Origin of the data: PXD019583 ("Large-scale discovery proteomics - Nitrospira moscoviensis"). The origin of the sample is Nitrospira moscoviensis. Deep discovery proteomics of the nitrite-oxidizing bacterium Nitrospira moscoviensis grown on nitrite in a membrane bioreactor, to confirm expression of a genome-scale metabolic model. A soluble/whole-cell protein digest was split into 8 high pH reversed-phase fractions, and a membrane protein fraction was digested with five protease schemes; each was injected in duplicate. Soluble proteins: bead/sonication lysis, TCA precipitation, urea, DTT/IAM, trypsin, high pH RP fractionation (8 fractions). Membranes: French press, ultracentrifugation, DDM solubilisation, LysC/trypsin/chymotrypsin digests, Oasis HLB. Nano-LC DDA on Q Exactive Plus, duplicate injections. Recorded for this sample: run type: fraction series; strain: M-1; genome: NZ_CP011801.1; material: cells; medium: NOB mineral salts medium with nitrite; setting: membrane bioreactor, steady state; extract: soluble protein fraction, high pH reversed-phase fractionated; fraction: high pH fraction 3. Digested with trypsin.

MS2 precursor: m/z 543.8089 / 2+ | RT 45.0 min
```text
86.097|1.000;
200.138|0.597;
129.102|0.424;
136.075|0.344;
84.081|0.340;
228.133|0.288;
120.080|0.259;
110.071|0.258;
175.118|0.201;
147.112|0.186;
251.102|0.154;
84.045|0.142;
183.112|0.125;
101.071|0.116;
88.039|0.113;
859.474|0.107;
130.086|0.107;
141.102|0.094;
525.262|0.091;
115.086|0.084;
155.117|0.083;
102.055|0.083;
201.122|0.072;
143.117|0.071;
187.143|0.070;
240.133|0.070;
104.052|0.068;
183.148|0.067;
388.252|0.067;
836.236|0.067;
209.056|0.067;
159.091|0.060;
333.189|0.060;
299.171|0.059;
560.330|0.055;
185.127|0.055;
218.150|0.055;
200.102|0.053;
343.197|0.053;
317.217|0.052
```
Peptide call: NLAEVATAVAK
Chance of being right: 99%
Competing matches: none
Mods: none
Chemical formula: C47H83N13O16
Theoretical neutral mass: 1085.6081 Da
Mass error: -4.4 ppm
Explained intensity: 59%
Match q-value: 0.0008
Taxon: Nitrospira moscoviensis
Measured neutral mass: 1085.603 Da
Stretches of unproven order: N1-L2, E4-V5, A6-T7
Assigned peaks: imm E-H2O (84.045); imm K-NH3 (84.081); imm L/I (86.097); imm E (102.055); y1-H2O (129.102); y1-NH3 (130.086); y1 (147.112); internal LA (185.127); a2 (200.138); y2-NH3 (201.122); y2 (218.150); b2 (228.133); b3 (299.171); y3 (317.217); internal VATA (343.197); y4 (388.252); y6 (560.330); y9 (859.474)